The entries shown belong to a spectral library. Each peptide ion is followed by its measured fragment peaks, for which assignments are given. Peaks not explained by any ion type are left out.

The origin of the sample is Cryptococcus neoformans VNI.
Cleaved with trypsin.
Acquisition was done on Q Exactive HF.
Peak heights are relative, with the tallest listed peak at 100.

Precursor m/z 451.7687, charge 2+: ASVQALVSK
60.045 9 imm S
72.082 62 imm V
84.045 10 imm Q-NH3
84.082 7 imm K-NH3
86.097 100 imm L/I
101.072 20 imm Q
129.103 14 y1-H2O
131.082 10 a2
141.066 4 b2-H2O
147.113 8 y1
159.077 47 b2
159.113 8 internal-SV-CO
169.098 4 internal-SV-H2O
187.108 7 internal-SV
228.135 9 internal-VQ
234.146 11 y2
240.135 16 b3-H2O
333.214 6 y3
372.735 6 y7^2+
446.299 5 y4
517.340 25 y5
628.369 7 y6-NH3
645.394 20 y6
744.462 6 y7
Certainty: 99%

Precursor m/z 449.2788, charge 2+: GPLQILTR
70.066 38 imm P
74.061 6 imm T
84.045 7 imm Q-NH3
86.097 100 imm L/I
101.071 4 imm Q
127.087 89 a2
155.081 79 b2
175.119 20 y1
183.149 6 internal-PL-CO
197.128 4 internal-LT-H2O
211.144 3 internal-PL
215.139 4 internal-LT
240.170 13 a3
242.150 7 internal-LQ
250.154 3 b3-H2O
268.165 21 b3
276.166 16 y2
339.202 3 internal-PLQ
379.197 5 b4-NH3
389.250 37 y3
396.224 13 b4
420.768 7 y7^2+
481.312 3 a5
502.334 52 y4
509.309 3 b5
613.364 5 y5-NH3
630.392 43 y5
743.477 18 y6
Certainty: 99%